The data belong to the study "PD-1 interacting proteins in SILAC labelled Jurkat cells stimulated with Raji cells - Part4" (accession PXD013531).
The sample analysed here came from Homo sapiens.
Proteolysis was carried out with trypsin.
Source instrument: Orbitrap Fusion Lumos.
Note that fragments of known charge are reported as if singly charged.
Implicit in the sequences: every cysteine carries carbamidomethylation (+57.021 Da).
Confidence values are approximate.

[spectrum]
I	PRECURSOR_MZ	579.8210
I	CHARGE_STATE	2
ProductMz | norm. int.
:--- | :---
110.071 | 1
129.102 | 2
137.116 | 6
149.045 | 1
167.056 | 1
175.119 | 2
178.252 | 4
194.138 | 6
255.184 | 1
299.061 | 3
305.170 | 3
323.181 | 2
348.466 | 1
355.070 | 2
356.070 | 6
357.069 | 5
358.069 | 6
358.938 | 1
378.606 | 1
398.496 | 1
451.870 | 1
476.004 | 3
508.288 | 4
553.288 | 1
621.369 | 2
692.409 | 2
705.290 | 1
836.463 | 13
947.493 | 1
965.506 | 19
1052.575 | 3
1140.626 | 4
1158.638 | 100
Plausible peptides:
1. GK[+8.0142]EGSALSHVR[+10.0083] [99%]
Calculated monoisotopic mass: 1157.6272 Da | Share of listed intensity explained: 73% | Bonds covered: 5 of 10 | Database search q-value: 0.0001 | Precursor neutral mass: 1157.627 Da
Peak annotations:
508.288	y4+
621.369	y5+
692.409	y6+
836.463	y8+
965.506	y9+
194.138	b2+
323.181	b3+
947.493	y9-H2O+
305.170	b3-H2O+
1158.638	prec+
110.071	immonium H